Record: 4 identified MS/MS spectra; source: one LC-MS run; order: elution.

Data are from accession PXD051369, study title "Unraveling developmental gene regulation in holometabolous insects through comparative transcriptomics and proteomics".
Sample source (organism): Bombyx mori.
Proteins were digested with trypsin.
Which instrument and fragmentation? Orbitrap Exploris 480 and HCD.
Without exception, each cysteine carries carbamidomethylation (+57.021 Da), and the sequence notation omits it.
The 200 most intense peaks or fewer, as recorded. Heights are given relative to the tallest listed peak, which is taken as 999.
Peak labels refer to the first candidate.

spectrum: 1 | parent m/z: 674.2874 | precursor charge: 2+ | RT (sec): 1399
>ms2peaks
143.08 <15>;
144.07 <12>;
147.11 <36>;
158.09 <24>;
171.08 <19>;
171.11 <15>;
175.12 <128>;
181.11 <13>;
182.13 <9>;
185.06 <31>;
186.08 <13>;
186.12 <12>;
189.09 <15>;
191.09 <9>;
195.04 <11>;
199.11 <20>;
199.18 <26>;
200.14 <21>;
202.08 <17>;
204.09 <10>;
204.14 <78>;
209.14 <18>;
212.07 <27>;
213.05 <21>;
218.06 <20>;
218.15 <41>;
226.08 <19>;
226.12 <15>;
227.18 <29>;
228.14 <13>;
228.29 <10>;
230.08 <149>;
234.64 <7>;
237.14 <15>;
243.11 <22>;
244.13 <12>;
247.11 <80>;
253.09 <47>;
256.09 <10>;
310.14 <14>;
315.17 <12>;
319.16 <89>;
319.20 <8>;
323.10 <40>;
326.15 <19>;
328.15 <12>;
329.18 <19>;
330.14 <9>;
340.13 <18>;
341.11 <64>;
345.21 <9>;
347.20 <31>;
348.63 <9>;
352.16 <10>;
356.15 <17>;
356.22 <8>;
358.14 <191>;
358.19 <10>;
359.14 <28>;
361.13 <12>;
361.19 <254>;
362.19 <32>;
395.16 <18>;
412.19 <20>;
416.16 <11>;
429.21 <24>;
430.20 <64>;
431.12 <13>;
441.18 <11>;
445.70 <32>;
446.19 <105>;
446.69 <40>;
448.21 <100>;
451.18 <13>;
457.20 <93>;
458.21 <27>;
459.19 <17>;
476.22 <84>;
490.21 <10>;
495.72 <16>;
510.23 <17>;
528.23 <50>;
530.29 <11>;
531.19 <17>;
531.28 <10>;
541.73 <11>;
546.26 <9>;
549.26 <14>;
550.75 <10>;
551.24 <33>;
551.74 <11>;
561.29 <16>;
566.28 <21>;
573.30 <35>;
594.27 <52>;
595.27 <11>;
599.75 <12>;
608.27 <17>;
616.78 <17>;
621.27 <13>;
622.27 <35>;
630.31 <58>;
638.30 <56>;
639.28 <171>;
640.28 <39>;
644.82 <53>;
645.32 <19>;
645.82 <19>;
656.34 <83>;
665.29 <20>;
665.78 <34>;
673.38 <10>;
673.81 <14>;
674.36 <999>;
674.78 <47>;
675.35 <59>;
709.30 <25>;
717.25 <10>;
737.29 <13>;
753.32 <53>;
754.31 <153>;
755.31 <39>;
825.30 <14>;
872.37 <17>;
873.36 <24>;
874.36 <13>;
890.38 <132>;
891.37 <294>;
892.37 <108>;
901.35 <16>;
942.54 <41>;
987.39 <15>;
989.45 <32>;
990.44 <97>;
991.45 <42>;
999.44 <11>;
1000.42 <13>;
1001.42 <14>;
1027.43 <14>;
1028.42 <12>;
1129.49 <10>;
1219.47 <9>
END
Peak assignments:
- 175.12: y(1) +R
- 361.19: y(3) +GE
- 476.22: y(4) +N[Deamidated]
- 639.28: y(5) +Y
- 754.31: y(6) +D
- 891.37: y(7) +H
- 446.19: y(7)^2
- 990.44: y(8) +V
- 495.72: y(8)^2
- 616.78: y(10)^2 +NQ
- 230.08: b(2) +DN
- 358.14: b(3) +Q
- 594.27: b(5) +VH
- 709.30: b(6) +D
- 987.39: b(8) +YN[Deamidated]
- 158.09: y(1)-NH3
- 459.19: y(4)-NH3
- 621.27: y(5)-H2O
- 873.36: y(7)-H2O
- 550.75: y(9)-H2O^2
- 551.24: y(9)-NH3^2
- 212.07: b(2)-H2O
- 213.05: b(2)-NH3
- 340.13: b(3)-H2O
- 341.11: b(3)-NH3
- 202.08: a(2)
- 330.14: a(3)
- 665.29: prec-H2O^2
- 665.78: prec-NH3^2
- 200.14: int QV-CO
- 209.14: int VH-CO
- 228.14: int QV
- 237.14: int VH
- 243.11: int NQ
- 253.09: int HD
- 531.19: int HDYN[Deamidated]
- 359.14: b(3)+i
- 362.19: y(3)+i
- 446.69: y(7)^2+i
- 551.74: y(9)-NH3^2+i
- 595.27: b(5)+i
- 640.28: y(5)+i
- 755.31: y(6)+i
- 874.36: y(7)-H2O+i
- 892.37: y(7)+i
- 991.45: y(8)+i
Top candidate: DNQVHDYN[Deamidated]GER [confident]
Molecular formula: C54H78N18O23
Bonds covered: 9 of 10
Observed mass: 1346.560 Da

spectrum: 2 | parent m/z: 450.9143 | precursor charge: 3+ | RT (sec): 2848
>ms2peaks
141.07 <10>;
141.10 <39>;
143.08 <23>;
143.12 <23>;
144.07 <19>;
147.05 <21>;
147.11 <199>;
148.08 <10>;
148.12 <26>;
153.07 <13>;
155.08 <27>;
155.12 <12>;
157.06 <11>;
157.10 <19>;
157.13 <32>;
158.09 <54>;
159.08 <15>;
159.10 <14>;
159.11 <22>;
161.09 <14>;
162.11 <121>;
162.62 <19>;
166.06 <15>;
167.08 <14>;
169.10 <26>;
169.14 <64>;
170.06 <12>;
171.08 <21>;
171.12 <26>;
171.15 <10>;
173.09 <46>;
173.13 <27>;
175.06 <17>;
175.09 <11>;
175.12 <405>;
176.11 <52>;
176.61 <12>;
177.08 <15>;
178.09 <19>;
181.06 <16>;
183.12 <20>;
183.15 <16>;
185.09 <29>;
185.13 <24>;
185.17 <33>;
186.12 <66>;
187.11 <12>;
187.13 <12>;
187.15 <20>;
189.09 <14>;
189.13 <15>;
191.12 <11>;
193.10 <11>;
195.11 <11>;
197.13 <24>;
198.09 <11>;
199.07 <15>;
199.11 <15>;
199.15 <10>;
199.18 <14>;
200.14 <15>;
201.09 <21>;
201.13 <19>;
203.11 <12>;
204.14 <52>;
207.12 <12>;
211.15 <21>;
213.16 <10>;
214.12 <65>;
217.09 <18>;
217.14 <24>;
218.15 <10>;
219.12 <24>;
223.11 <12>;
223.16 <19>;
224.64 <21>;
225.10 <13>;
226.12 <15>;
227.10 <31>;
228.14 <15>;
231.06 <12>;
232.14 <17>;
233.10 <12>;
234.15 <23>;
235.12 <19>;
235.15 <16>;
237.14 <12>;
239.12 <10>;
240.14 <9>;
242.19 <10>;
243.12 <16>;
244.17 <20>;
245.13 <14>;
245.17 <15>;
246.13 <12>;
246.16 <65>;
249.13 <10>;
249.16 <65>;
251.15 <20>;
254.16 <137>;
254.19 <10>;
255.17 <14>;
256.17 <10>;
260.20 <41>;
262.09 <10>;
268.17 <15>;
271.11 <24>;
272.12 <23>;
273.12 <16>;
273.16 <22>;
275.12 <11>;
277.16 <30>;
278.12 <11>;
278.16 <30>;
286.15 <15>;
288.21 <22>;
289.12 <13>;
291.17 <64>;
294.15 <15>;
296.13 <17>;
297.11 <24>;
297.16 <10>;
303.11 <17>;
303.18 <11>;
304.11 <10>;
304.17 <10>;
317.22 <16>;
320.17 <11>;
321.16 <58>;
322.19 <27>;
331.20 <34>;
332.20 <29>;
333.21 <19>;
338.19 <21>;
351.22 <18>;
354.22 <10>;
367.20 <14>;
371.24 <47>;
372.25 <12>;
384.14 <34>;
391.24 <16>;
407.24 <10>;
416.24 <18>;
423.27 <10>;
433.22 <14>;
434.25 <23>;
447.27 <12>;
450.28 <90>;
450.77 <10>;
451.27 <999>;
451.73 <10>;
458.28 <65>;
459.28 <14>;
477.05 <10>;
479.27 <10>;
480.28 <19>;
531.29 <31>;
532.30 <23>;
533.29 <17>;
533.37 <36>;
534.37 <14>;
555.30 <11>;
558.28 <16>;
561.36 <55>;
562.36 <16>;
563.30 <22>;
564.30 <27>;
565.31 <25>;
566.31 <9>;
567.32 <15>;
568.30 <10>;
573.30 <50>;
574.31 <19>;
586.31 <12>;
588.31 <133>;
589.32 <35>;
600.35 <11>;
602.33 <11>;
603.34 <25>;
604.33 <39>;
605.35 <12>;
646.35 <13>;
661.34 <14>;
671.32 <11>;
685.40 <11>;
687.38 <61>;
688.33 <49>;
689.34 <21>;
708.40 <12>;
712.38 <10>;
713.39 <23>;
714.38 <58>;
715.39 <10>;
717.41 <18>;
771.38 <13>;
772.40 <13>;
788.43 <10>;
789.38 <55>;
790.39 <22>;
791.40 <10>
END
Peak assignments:
- 175.12: y(1) +R
- 371.24: y(3) +PV
- 186.12: y(3)^2
- 458.28: y(4) +S
- 573.30: y(5) +D
- 688.33: y(6) +D
- 789.38: y(7) +T
- 254.16: b(2) +RP
- 351.22: b(3) +P
- 176.11: b(3)^2
- 224.64: b(4)^2 +P
- 561.36: b(5) +I
- 588.31: b(11)^2
- 158.09: y(1)-NH3
- 354.22: y(3)-NH3
- 555.30: y(5)-H2O
- 237.14: b(2)-NH3
- 159.10: y(1)-NH3+i
- 176.61: b(3)^2+i
- 255.17: b(2)+i
- 372.25: y(3)+i
- 459.28: y(4)+i
- 562.36: b(5)+i
- 574.31: y(5)+i
- 689.34: y(6)+i
Top candidate: RPPPITDDSPVR via the M+1 peak [confident]
Molecular formula: C58H96N18O19
Bonds covered: 9 of 11
Observed mass: 1349.721 Da (M+1 peak)

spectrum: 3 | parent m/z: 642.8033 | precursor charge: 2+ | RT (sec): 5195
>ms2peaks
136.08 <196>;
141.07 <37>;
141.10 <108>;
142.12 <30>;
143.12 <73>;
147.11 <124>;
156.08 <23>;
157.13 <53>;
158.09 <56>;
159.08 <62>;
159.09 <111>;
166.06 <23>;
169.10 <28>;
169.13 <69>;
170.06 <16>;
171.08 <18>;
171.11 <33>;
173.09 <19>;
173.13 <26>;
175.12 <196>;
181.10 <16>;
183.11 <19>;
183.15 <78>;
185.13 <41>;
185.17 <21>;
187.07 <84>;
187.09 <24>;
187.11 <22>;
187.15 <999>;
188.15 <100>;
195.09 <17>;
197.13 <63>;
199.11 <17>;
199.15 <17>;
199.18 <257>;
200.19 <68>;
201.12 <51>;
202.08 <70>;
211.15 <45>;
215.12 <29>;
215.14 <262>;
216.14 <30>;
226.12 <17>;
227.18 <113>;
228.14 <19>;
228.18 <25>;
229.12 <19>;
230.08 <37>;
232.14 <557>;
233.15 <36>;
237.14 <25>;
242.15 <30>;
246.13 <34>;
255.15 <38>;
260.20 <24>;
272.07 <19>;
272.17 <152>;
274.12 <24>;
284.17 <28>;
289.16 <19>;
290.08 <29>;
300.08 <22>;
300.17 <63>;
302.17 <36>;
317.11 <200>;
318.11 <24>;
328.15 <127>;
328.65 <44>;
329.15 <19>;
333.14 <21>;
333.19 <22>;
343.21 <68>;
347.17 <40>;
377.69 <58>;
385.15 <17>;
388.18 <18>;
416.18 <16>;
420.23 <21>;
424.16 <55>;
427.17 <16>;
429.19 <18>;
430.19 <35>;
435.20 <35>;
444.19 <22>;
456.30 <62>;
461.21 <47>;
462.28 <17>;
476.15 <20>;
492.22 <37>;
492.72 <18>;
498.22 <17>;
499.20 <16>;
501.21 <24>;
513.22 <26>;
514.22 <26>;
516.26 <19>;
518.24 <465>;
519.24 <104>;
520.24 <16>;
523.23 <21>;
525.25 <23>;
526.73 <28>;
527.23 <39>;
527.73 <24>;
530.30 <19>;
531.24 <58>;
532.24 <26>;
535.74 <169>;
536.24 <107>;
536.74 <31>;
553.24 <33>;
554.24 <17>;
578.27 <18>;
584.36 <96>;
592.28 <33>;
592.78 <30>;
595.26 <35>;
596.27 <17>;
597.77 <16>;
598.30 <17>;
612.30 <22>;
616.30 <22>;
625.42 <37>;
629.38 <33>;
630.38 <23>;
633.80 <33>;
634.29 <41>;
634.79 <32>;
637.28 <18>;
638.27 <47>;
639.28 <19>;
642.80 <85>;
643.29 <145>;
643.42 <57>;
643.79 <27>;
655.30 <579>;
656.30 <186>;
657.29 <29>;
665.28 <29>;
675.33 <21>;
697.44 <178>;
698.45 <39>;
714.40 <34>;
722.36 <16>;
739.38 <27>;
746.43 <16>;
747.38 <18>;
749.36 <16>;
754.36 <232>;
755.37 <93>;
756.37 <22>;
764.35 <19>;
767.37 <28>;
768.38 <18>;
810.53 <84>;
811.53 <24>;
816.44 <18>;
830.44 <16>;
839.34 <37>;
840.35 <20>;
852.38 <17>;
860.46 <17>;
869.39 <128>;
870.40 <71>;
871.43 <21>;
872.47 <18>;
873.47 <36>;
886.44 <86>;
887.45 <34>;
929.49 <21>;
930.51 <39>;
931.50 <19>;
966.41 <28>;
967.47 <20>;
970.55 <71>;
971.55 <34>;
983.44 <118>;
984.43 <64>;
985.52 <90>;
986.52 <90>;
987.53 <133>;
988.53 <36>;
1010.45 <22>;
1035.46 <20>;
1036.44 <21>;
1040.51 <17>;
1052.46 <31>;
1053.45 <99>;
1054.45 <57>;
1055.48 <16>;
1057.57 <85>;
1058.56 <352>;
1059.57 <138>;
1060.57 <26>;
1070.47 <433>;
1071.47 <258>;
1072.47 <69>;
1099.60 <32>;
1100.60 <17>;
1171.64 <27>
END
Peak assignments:
- 175.12: y(1) +R
- 232.14: y(2) +G
- 347.17: y(3) +D
- 461.21: y(4) +N
- 518.24: y(5) +G
- 655.30: y(6) +H
- 328.15: y(6)^2
- 754.36: y(7) +V
- 377.69: y(7)^2
- 869.39: y(8) +D
- 435.20: y(8)^2
- 983.44: y(9) +N
- 492.22: y(9)^2
- 1070.47: y(10) +S
- 535.74: y(10)^2
- 592.28: y(11)^2 +L
- 215.14: b(2) +TL
- 302.17: b(3) +S
- 767.37: b(7)
- 158.09: y(1)-NH3
- 215.12: y(2)-NH3
- 444.19: y(4)-NH3
- 501.21: y(5)-NH3
- 637.28: y(6)-H2O
- 638.27: y(6)-NH3
- 966.41: y(9)-NH3
- 1052.46: y(10)-H2O
- 526.73: y(10)-H2O^2
- 197.13: b(2)-H2O
- 284.17: b(3)-H2O
- 514.22: b(5)-NH3
- 612.30: b(6)-H2O
- 749.36: b(7)-H2O
- 1035.46: b(10)-H2O
- 1036.44: b(10)-NH3
- 187.15: a(2)
- 739.38: a(7)
- 633.80: prec-H2O^2
- 634.29: prec-NH3^2
- 642.80: prec^2
- 173.13: int LS-CO
- 183.11: int LS-H2O
- 195.09: int HG
- 201.12: int LS
- 202.08: int SN
- 230.08: int ND
- 237.14: int VH
- 317.11: int SND
- 416.18: int SNDV
- 424.16: int HGND
- 430.19: int LSND
- 188.15: a(2)+i
- 216.14: b(2)+i
- 233.15: y(2)+i
- 318.11: int SND+i
- 328.65: y(6)^2+i
- 329.15: y(6)^2+2i
- 492.72: y(9)^2+i
- 519.24: y(5)+i
- 520.24: y(5)+2i
- 536.24: y(10)^2+i
- 536.74: y(10)^2+2i
- 592.78: y(11)^2+i
- 634.79: prec-NH3^2+i
- 656.30: y(6)+i
- 755.37: y(7)+i
- 756.37: y(7)+2i
- 768.38: b(7)+i
- 870.40: y(8)+i
- 984.43: y(9)+i
- 1071.47: y(10)+i
- 1072.47: y(10)+2i
Top candidate: TLSNDVHGNDGR [confident]
Molecular formula: C50H81N19O21
Bonds covered: 11 of 11
Observed mass: 1283.592 Da

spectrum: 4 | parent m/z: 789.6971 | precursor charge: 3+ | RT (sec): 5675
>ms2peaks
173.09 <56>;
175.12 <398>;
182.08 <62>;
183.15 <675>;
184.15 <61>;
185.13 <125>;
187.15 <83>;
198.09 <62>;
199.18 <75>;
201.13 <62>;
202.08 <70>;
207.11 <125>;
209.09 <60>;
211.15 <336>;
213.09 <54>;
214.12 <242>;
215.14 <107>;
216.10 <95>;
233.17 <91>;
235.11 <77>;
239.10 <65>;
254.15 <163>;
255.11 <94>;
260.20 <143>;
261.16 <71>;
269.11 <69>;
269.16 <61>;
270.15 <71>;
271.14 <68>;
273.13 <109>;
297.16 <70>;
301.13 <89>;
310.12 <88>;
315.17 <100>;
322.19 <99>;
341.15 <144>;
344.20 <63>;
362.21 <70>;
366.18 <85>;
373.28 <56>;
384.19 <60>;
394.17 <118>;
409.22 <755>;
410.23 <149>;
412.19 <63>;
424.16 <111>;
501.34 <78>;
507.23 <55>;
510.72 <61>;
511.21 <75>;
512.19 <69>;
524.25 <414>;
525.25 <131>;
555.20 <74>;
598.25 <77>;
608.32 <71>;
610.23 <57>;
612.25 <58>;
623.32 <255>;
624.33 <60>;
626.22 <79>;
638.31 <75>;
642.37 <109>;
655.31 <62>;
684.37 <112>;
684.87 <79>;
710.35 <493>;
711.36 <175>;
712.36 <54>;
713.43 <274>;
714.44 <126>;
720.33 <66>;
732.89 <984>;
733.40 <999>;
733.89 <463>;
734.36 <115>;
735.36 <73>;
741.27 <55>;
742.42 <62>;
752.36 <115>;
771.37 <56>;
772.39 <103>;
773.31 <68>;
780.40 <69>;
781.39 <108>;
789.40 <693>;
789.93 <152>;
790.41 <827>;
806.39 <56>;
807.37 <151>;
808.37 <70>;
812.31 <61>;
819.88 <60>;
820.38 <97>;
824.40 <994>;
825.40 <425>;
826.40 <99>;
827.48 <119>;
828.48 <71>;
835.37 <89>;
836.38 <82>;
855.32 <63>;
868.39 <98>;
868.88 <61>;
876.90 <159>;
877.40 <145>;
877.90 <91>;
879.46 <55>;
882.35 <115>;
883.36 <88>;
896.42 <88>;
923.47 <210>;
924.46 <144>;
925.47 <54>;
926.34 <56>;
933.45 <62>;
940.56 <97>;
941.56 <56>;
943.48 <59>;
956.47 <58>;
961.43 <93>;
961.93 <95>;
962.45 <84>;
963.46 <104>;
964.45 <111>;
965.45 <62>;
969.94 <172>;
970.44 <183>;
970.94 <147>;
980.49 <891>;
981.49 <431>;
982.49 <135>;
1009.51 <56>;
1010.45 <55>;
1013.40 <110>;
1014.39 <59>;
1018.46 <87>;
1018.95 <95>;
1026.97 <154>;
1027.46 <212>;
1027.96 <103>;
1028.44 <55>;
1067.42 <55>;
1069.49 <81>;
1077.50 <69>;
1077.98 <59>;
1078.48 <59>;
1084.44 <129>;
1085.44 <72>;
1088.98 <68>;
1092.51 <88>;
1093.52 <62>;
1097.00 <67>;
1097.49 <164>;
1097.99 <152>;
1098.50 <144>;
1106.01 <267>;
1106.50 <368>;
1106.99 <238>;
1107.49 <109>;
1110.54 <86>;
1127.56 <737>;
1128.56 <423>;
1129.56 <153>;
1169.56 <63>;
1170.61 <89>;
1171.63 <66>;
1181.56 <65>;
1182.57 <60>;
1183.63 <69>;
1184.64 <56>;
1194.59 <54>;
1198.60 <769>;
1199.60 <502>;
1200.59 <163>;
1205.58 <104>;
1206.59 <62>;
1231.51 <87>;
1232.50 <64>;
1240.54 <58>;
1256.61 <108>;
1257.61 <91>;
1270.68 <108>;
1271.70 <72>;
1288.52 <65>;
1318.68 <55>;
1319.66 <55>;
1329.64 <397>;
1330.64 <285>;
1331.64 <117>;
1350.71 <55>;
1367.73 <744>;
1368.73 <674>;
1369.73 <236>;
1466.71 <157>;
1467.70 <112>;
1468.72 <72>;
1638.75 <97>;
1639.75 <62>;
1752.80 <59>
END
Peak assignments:
- 175.12: y(1) +R
- 322.19: y(2) +F
- 409.22: y(3) +S
- 524.25: y(4) +D
- 623.32: y(5) +V
- 710.35: y(6) +S
- 824.40: y(7) +N
- 923.47: y(8) +V
- 980.49: y(9) +G
- 1127.56: y(10) +F
- 1198.60: y(11) +A
- 1329.64: y(12) +M
- 1466.71: y(13) +H
- 1638.75: y(15) +GD
- 819.88: y(15)^2
- 1752.80: y(16) +N
- 876.90: y(16)^2
- 969.94: y(17)^2 +W
- 1026.97: y(18)^2 +N
- 1106.01: y(20)^2 +GT
- 214.12: b(3) +GVG
- 315.17: b(4) +T
- 1240.54: b(12)
- 507.23: y(4)-NH3
- 806.39: y(7)-H2O
- 807.37: y(7)-NH3
- 963.46: y(9)-NH3
- 1110.54: y(10)-NH3
- 1181.56: y(11)-NH3
- 868.39: y(16)-NH3^2
- 961.43: y(17)-NH3^2
- 1097.00: y(20)-H2O^2
- 1097.49: y(20)-NH3^2
- 297.16: b(4)-H2O
- 412.19: b(5)-NH3
- 510.72: b(10)-H2O^2
- 511.21: b(10)-NH3^2
- 612.25: b(12)-NH3^2
- 198.09: int TN-H2O
- 202.08: int NS
- 207.11: int SF-CO
- 216.10: int TN
- 235.11: int SF
- 269.11: int HM
- 271.14: int GVN
- 310.12: int GDH
- 424.16: int NGDH
- 410.23: y(3)+i
- 525.25: y(4)+i
- 624.33: y(5)+i
- 711.36: y(6)+i
- 712.36: y(6)+2i
- 808.37: y(7)-NH3+i
- 820.38: y(15)^2+i
- 825.40: y(7)+i
- 826.40: y(7)+2i
- 868.88: y(16)-NH3^2+i
- 877.40: y(16)^2+i
- 877.90: y(16)^2+2i
- 924.46: y(8)+i
- 925.47: y(8)+2i
- 961.93: y(17)-NH3^2+i
- 970.44: y(17)^2+i
- 970.94: y(17)^2+2i
- 981.49: y(9)+i
- 982.49: y(9)+2i
- 1097.99: y(20)-NH3^2+i
- 1128.56: y(10)+i
- 1129.56: y(10)+2i
- 1182.57: y(11)-NH3+i
- 1199.60: y(11)+i
- 1200.59: y(11)+2i
- 1330.64: y(12)+i
- 1331.64: y(12)+2i
- 1467.70: y(13)+i
- 1639.75: y(15)+i
Top candidate: GVGTNWNGDHMAFGVNSVDSFR [confident]
Molecular formula: C102H147N31O33S
Bonds covered: 19 of 21
Observed mass: 2366.069 Da